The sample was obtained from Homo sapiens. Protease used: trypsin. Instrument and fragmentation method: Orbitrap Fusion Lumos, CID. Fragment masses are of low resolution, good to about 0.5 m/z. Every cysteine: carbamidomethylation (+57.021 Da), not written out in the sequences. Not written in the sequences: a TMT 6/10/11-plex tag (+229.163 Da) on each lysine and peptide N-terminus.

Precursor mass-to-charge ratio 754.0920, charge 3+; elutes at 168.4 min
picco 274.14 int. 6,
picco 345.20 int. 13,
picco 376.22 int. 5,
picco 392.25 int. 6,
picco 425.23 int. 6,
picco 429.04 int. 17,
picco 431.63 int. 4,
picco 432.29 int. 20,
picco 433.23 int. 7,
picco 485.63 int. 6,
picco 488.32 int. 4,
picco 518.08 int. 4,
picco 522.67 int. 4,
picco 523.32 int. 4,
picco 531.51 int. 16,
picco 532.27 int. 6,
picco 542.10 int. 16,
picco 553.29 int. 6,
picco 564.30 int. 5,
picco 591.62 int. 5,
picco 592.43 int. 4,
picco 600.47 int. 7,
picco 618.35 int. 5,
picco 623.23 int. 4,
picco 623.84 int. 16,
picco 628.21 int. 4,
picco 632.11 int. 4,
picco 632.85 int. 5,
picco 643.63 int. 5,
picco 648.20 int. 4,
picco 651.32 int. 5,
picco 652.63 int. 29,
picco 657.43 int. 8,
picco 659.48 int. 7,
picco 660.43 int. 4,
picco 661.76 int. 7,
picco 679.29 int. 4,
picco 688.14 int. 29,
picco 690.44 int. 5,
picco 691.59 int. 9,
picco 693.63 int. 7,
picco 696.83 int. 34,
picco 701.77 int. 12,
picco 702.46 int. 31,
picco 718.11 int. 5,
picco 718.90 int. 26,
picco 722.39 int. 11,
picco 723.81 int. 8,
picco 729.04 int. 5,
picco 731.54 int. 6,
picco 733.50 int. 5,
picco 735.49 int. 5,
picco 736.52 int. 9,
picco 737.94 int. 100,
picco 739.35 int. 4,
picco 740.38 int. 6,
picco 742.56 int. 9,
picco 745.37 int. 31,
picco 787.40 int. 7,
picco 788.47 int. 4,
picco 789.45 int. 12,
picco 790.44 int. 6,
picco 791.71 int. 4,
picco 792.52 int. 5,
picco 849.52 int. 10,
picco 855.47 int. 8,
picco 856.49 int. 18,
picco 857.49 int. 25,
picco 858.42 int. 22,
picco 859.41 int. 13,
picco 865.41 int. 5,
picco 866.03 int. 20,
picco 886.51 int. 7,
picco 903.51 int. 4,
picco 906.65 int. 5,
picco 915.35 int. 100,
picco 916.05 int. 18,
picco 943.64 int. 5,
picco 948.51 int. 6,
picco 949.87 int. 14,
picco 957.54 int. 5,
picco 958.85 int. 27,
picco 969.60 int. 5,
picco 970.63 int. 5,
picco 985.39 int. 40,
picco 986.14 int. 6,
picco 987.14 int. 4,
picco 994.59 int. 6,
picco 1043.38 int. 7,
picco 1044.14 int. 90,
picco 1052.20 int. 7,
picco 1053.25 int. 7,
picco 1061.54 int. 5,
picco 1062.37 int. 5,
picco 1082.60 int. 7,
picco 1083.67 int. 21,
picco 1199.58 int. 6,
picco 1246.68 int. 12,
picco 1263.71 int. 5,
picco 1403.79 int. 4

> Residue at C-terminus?
Arginine (R).

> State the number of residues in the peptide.
Residues: 19.

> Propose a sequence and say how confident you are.
TVFLVNSANQVAQQVSAVR, probability 99%

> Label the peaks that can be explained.
274.14 -> y2 | 345.20 -> y3 | 432.29 -> y4 | 433.23 -> y4 13C | 531.51 -> y5 or b8(2+) | 600.47 -> y11(2+) | 652.63 -> b10(2+) | 659.48 -> y6 | 660.43 -> y6 13C | 690.44 -> b4 | 701.77 -> b11(2+) | 736.52 -> y14(2+) | 787.40 -> y7 | 788.47 -> y7 13C | 789.45 -> b5 | 790.44 -> b5 13C | 856.49 -> b14-H2O(2+) | 886.51 -> b6-NH3 | 903.51 -> b6 | 915.35 -> b15(2+) | 916.05 -> y17(2+) | 957.54 -> y9 | 958.85 -> b16(2+) | 985.39 -> b17-H2O(2+) | 1061.54 -> b8 | 1199.58 -> y11

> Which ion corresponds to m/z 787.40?
mz=787.40; ion=y7; description=the last 7 residues (QQVSAVR), charge 1+

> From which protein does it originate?
Endoribonuclease Dicer (DICER1, Q9UPY3), residues 96 to 114.

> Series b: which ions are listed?
b4, b5, b6, b8, b10, b11, b15 and b16.